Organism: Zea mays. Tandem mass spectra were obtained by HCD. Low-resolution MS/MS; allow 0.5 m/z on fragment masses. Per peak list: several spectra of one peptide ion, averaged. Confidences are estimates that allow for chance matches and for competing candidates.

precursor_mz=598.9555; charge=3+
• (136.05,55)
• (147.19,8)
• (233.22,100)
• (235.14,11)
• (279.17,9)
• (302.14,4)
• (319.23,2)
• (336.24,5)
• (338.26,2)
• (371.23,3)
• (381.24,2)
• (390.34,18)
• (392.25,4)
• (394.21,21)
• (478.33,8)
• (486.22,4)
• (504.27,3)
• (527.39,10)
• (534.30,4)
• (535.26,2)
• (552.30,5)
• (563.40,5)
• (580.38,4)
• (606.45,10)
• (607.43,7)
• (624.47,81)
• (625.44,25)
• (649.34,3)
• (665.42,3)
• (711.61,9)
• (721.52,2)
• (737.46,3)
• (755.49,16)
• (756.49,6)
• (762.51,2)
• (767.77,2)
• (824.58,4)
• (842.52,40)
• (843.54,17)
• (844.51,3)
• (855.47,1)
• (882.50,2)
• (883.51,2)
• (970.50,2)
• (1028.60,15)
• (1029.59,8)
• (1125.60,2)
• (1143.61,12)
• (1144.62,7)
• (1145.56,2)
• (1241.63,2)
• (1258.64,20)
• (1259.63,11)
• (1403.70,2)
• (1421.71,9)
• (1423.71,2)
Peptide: IFIYDDWSMPHTAAK (high)
Modifications: none
Molecular formula: C84H119N19O23S
Intensity explained: 79%
Bond coverage: 10 of 14
Residues the ladder does not order: I1-I3, T12-A14
Ions assigned: 136.05 -> Imm-Y, 147.19 -> y1, 233.22 -> a2, 390.34 -> y4, 527.39 -> y5, 563.40 -> y10-18^2, 606.45 -> y6-18, 624.47 -> y6, 625.44 -> y6 M+1, 711.61 -> y12^2, 737.46 -> y7-18, 755.49 -> y7, 756.49 -> y7 M+1, 824.58 -> y8-18, 842.52 -> y8, 843.54 -> y8 M+1, 1028.60 -> y9, 1029.59 -> y9 M+1, 1125.60 -> y10-18, 1143.61 -> y10, 1144.62 -> y10 M+1, 1241.63 -> y11-17, 1258.64 -> y11, 1259.63 -> y11 M+1, 1421.71 -> y12